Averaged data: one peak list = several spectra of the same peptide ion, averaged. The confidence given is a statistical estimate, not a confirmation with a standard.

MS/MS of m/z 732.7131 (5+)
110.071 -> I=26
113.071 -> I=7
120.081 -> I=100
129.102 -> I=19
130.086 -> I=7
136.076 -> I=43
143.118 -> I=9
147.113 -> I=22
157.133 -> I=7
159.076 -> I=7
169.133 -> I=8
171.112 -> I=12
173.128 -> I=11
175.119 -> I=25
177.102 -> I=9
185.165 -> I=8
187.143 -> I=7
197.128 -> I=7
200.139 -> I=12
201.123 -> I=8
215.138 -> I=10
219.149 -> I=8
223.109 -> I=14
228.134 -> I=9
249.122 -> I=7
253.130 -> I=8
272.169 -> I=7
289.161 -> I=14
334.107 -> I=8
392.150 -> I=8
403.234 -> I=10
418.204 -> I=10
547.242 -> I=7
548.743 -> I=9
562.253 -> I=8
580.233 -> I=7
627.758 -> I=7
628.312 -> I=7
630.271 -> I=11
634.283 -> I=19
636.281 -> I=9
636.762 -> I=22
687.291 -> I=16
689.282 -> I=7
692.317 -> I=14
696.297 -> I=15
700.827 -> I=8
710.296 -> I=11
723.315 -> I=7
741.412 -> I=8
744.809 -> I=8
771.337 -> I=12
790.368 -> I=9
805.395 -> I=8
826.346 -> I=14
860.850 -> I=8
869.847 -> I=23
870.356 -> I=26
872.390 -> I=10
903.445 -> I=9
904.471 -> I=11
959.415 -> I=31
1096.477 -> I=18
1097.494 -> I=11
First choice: IGEM(ox)SQEHQTDFAGFNISYDNYHSTHSEENR
Conf.: confident
PTMs: oxidation on M4
Elemental formula: C154H219N45O58S
Calculated monoisotopic mass: 3658.5291 Da
Bonds covered: 17 of 30
Protein: Methionine--tRNA ligase (metG, P00959)
Organism: Escherichia coli
Residues whose order the peaks leave open: I1-G2, E3-D11, A13-I17
Annotation:
m/z 110.071: imm(H)
m/z 120.081: imm(F)
m/z 136.076: imm(Y)
m/z 143.118: a2
m/z 171.112: b2
m/z 173.128: internal IS-CO
m/z 175.119: y1
m/z 200.139: internal NI-CO
m/z 201.123: internal IS
m/z 228.134: internal NI
m/z 289.161: y2
m/z 334.107: internal GEM(ox)
m/z 418.204: y3
m/z 547.242: y4
m/z 548.743: y9(2+)
m/z 580.233: y14(3+)
m/z 627.758: b11-H2O(2+)
m/z 630.271: y10(2+)
m/z 634.283: y5
m/z 636.762: b11(2+)
m/z 687.291: y11(2+)
m/z 710.296: b12(2+)
m/z 744.809: y12(2+)
m/z 771.337: y6
m/z 826.346: y13(2+)
m/z 860.850: y14-H2O(2+)
m/z 869.847: y14(2+)
m/z 870.356: y14(2+)+i
m/z 872.390: y7
m/z 959.415: y8
m/z 1096.477: y9
m/z 1097.494: y9+i

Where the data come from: Organism: Escherichia coli. Fragmentation | HCD.